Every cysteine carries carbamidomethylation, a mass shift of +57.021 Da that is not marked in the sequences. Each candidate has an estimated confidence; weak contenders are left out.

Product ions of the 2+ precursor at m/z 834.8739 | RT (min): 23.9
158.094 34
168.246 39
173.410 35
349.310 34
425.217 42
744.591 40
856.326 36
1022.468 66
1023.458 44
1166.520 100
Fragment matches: 425.217: y3 +YSR; 1022.468: y9; 1166.520: y11 +GS; 158.094: y1-17
Best hit: LGNAM(+15.99)GSGPNQSNYSR (possible, 60%)
Measured neutral mass: 1667.733 Da

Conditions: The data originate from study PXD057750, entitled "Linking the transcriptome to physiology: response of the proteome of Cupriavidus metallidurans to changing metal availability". The sample originates from Cupriavidus metallidurans CH34. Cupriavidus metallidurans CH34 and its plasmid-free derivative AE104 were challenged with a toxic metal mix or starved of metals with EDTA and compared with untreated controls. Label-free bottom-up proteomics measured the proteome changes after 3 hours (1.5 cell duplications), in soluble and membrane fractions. Conditions of this sample: medium: Tris-buffered mineral salt medium with sodium gluconate. The peptides come from proteins digested with trypsin. Instrument used: Orbitrap Exploris 480. Fragmentation used: HCD.